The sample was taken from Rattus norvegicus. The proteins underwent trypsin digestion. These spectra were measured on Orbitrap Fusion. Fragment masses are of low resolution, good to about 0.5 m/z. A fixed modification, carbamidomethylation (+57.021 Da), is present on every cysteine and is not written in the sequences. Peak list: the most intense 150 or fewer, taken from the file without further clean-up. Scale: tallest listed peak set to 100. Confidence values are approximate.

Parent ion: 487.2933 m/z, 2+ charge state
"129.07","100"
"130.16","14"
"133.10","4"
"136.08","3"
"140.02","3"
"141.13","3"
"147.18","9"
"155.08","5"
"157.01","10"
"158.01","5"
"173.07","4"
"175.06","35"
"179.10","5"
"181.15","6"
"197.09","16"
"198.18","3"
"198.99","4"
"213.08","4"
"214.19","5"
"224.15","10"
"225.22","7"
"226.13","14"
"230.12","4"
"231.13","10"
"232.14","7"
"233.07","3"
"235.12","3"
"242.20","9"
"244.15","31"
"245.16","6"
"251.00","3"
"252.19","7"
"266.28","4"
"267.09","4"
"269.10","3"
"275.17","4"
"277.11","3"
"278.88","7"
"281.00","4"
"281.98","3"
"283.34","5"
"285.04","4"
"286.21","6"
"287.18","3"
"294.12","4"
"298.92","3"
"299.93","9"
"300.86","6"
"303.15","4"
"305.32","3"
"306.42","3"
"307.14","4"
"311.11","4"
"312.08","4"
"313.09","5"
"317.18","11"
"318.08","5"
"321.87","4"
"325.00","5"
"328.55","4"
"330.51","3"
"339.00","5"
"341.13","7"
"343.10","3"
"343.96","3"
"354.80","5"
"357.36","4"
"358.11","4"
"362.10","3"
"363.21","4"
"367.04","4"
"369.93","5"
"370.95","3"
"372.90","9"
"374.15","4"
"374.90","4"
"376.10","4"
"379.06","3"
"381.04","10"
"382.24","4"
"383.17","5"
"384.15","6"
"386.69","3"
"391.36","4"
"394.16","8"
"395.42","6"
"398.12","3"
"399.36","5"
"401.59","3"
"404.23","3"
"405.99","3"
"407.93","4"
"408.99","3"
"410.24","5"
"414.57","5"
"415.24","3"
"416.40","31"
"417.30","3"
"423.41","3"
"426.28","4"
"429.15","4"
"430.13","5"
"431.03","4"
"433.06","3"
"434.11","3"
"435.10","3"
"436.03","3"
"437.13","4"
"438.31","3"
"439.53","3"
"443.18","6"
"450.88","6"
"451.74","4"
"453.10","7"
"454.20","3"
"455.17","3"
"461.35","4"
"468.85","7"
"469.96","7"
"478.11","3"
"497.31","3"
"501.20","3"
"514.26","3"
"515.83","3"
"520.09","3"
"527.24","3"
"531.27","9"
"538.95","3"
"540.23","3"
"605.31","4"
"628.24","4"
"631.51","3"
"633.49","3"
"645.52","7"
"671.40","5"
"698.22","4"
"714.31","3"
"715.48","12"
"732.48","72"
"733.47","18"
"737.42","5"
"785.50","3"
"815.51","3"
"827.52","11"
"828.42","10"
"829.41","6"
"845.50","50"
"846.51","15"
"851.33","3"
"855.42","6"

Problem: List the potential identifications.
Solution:
* KLSNDLKR, 0.99

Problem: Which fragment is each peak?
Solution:
732.48	y6
845.50	y7
175.06	y1
416.40	y3
733.47	y6 13C
846.51	y7 13C
715.48	y6-NH3
827.52	y7-H2O
157.01	y1-H2O
224.15	b2-H2O
531.27	y4
242.20	b2
671.40	b6
303.15	y2
417.30	y3 13C

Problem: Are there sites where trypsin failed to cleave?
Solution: Total missed: 2 (after K1 and K7).

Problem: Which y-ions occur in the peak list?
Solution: y1, y2, y3, y4, y6 and y7.